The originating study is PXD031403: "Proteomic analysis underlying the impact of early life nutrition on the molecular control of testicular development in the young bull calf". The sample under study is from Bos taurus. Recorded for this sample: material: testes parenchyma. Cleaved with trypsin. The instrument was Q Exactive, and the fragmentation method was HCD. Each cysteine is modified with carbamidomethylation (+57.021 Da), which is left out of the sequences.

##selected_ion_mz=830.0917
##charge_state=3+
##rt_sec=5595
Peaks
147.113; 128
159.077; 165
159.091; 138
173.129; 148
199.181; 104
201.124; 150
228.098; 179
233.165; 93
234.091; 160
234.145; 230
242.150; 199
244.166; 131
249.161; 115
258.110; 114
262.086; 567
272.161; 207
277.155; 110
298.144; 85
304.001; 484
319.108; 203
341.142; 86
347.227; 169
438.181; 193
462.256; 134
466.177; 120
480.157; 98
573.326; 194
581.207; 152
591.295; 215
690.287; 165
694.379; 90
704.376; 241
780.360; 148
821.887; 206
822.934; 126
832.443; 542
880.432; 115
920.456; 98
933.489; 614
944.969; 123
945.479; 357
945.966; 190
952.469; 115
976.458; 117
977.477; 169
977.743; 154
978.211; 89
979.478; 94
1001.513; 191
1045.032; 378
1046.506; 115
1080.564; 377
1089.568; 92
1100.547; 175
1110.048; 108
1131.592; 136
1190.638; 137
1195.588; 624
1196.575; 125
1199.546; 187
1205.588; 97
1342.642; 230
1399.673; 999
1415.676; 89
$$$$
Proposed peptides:
#1 SALQSIN[Deamidated]EWAAQTTDGKLPEVTK (85%)
PTMs: deamidation on N7 | Monoisotopic mass: 2487.2493 Da | Error: +1.6 ppm | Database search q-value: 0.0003 | Protein's organism: Bos taurus | Order not fixed by the main ion series: S1-A2, N7-E8, W9-A10, A11-L18, P19-E20, V21-T22
Matched peaks: 147.113: y1, 347.227: y3, 573.326: y5, 694.379: y13^2, 822.934: y15^2, 944.969: y17^2, 1001.513: y18^2, 1045.032: y19^2, 159.077: b2, 272.161: b3, 1100.547: y20-NH3^2, 244.166: a3, 159.091: imm(W)